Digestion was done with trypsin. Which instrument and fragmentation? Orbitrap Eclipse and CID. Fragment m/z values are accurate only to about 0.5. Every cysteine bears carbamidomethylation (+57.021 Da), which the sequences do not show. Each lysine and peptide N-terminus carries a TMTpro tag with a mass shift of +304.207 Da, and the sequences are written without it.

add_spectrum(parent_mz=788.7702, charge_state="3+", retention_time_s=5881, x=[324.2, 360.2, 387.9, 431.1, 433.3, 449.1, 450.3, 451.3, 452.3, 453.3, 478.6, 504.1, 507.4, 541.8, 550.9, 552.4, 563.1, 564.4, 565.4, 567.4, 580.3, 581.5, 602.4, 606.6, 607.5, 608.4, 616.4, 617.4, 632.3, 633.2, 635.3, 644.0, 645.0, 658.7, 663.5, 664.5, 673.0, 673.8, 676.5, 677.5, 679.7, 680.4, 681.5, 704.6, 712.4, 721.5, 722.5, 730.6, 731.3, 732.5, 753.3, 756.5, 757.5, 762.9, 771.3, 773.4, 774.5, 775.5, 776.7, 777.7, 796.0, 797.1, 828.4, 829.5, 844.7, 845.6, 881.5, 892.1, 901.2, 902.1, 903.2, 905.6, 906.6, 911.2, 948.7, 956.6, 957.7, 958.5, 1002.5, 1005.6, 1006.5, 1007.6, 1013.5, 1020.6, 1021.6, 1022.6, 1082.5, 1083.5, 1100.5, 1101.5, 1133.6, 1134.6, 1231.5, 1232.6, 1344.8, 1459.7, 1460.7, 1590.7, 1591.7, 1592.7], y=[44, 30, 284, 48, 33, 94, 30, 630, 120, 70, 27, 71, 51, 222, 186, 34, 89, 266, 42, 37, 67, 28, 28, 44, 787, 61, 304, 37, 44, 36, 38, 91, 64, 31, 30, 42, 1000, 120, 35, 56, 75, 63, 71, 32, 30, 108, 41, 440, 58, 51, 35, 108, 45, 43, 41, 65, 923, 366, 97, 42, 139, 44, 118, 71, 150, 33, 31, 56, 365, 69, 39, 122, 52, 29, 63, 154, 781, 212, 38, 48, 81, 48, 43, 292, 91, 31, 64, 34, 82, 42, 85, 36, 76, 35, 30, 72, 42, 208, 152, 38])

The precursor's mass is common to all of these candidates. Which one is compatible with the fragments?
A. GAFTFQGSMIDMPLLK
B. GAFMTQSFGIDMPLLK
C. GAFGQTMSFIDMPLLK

The answer is A. Matched b and y ions: 25 for A, 18 for B and 17 for C.

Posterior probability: 99%
Peak identities:
- y4^2+, 387.9
- y1, 451.3
- y1 13C, 452.3
- b8-H2O^2+, 541.8
- b8^2+, 550.9
- a3, 552.4
- y2, 564.4
- y2 13C, 565.4
- y7^2+, 567.4
- b3, 580.3
- b3 13C, 581.5
- b9-H2O^2+, 607.5
- b9^2+, 616.4
- b10^2+, 673.0
- y9^2+, 676.5
- y3, 677.5
- b4, 681.5
- b11-H2O^2+, 721.5
- b11^2+, 730.6
- y4-H2O, 756.5
- y4, 774.5
- y4 13C, 775.5
- b12^2+, 796.0
- b5, 828.4
- b5 13C, 829.5
- b13^2+, 844.7
- b14^2+, 901.2
- y5, 905.6
- y5 13C, 906.6
- b6, 956.6
- b15^2+, 957.7
- b7, 1013.5
- y6, 1020.6
- y6 13C, 1021.6
- b8-H2O, 1082.5
- b8, 1100.5
- b8 13C, 1101.5
- y7, 1133.6
- y7 13C, 1134.6
- b9, 1231.5
- b9 13C, 1232.6
- b10, 1344.8
- b11, 1459.7
- b11 13C, 1460.7
- b12, 1590.7
- b12 13C, 1591.7